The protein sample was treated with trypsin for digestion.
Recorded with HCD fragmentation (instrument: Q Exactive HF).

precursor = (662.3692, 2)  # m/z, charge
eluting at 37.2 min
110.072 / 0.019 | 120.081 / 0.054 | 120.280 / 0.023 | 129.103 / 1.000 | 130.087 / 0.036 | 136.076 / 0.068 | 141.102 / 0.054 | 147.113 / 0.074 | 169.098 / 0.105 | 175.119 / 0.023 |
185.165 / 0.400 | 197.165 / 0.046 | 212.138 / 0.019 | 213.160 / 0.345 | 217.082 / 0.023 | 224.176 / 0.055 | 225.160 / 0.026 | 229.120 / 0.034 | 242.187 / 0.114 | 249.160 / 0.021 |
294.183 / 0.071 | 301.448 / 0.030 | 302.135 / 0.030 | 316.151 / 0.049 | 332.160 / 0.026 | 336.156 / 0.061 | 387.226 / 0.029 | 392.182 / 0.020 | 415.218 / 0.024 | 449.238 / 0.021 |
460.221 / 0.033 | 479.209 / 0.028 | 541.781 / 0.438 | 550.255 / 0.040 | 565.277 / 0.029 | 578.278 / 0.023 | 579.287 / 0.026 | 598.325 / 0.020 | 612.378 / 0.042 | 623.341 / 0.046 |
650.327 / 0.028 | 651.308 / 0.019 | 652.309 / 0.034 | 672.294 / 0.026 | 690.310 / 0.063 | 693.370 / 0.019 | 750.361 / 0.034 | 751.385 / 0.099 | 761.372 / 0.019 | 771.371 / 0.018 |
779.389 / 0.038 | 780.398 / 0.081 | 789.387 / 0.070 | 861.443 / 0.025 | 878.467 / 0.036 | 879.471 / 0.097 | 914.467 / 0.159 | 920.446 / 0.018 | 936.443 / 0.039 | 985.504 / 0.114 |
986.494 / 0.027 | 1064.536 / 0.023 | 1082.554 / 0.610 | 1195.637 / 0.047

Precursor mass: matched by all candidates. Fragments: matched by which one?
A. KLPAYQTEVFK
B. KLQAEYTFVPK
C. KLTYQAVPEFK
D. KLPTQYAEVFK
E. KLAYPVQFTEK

Answer: A, KLPAYQTEVFK. In terms of matched b and y ions, the counts are 10 for A, 6 for B, 7 for C, 8 for D and 7 for E.

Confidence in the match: very strong, 99%
Annotation: 147.113 y1, 294.183 y2, 623.341 y5, 914.467 y7, 985.504 y8, 1082.554 y9, 541.781 y9^2, 1195.637 y10, 598.325 y10^2, 242.187 b2, 129.103 y1-18, 130.087 y1-17, 1064.536 y9-18, 224.176 b2-18, 225.160 b2-17, 332.160 internal PAY, 460.221 internal PAYQ, 690.310 internal PAYQTE, 120.081 immonium F, 136.076 immonium Y